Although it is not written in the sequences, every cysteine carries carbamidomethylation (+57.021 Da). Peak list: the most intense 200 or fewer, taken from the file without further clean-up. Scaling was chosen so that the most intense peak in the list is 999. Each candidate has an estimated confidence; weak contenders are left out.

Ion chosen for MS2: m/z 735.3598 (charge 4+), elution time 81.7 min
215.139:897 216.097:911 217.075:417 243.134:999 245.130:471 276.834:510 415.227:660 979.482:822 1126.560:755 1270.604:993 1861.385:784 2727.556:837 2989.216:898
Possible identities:
- TNPTHSLLDFLNESVLDTHNTENAQK: 0.60
Precursor neutral mass: 2937.410 Da
Marked peaks: 216.097 -> b(2), 979.482 -> b(9), 1126.560 -> b(10), 1270.604 -> y(11)

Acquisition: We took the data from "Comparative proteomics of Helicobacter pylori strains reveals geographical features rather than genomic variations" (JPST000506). The sample: organism: Helicobacter pylori. Digestion: trypsin.